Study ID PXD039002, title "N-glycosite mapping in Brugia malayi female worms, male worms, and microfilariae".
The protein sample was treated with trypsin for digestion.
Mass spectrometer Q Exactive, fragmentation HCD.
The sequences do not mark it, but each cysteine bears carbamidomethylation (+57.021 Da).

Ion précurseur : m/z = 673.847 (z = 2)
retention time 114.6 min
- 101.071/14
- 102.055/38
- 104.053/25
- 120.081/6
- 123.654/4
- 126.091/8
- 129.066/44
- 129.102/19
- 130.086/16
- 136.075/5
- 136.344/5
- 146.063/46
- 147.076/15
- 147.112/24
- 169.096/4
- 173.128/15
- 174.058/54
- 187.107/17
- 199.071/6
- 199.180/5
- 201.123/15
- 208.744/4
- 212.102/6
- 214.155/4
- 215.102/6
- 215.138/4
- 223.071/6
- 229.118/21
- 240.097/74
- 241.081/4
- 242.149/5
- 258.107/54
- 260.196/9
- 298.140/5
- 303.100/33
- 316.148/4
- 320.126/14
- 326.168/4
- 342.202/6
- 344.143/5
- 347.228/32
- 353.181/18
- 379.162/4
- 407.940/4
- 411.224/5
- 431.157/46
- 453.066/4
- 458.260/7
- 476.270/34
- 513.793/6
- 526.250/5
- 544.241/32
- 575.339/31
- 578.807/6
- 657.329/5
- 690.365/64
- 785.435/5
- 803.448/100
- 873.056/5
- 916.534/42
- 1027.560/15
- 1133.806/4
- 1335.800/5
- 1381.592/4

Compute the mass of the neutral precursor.
The m/z less the proton mass (1.00728), all multiplied by 2, is 1345.679 Da.

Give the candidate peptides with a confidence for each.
{"(ac)-MEQILDVESLK": 0.99}

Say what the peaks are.
101.071 imm. Q | 102.055 imm. E | 104.053 imm. M | 129.102 y1-H2O | 130.086 y1-NH3 | 146.063 a1 | 147.112 y1 | 173.128 internal SL-CO | 174.058 b1 | 187.107 internal DV-CO | 201.123 internal SL | 214.155 internal QI-CO | 215.102 internal DV | 229.118 internal LD | 240.097 internal EQ-H2O | 242.149 internal QI | 258.107 internal EQ | 260.196 y2 | 298.140 internal VES-H2O | 303.100 b2 | 316.148 internal VES | 342.202 internal ILD | 344.143 internal DVE | 347.228 y3 | 431.157 b3 | 458.260 y4-H2O | 476.270 y4 | 513.793 y9-H2O^2+ | 544.241 b4 | 575.339 y5 | 578.807 y10-NH3^2+ | 657.329 b5 | 690.365 y6 | 785.435 y7-H2O | 803.448 y7 | 916.534 y8 | 1027.560 y9-NH3

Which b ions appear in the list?
b1, b2, b3, b4 and b5.

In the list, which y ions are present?
y1, y2, y3, y4, y5, y6, y7 and y8.